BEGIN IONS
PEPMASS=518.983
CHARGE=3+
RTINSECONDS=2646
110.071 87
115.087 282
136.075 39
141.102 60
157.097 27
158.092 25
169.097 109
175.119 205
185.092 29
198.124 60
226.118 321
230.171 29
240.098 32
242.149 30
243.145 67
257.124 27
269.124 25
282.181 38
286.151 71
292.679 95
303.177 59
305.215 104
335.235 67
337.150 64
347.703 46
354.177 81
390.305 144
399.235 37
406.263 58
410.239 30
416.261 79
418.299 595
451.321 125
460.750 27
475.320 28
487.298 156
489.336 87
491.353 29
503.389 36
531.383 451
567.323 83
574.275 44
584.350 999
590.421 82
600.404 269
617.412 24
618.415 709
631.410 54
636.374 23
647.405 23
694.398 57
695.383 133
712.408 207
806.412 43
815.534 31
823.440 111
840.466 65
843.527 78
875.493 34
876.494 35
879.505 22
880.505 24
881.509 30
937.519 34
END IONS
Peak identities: 175.119 = y1 +R, 303.177 = y2 +Q, 416.261 = y3 +L, 487.298 = y4 +A, 584.350 = y5 +P, 292.679 = y5 2+, 712.408 = y6 +Q, 840.466 = y7 +Q, 937.519 = y8 +P, 418.299 = b1 +(+304.21)-L, 531.383 = b2 +L, 618.415 = b3 +S, 843.527 = b5 +PQ, 158.092 = y1-NH3, 286.151 = y2-NH3, 399.235 = y3-NH3, 567.323 = y5-NH3, 695.383 = y6-NH3, 823.440 = y7-NH3, 460.750 = y8-NH3 2+, 600.404 = b3-H2O, 390.305 = a1, 503.389 = a2, 590.421 = a3, 815.534 = a5, 141.102 = int. PA-CO, 157.097 = int. SP-CO, 169.097 = int. PA, 185.092 = int. SP, 198.124 = int. PQ-CO, 226.118 = int. PQ, 242.149 = int. LQ, 257.124 = int. QQ, 282.181 = int. PAL, 354.177 = int. PQQ, 410.239 = int. QPAL, 305.215 = tag ion
Proposed peptide: (+304.21)-LLSPQQPALQR
Match confidence: confident
Theoretical neutral mass: 1553.9214 Da; Bond coverage: 10 of 10; Taxon: Homo sapiens; Residues the ladder does not order: none

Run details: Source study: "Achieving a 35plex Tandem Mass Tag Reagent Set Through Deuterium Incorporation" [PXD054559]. The sample under study is from Homo sapiens. Recorded for this sample: material: cells. Digestion was done with trypsin. Fragmentation technique: HCD.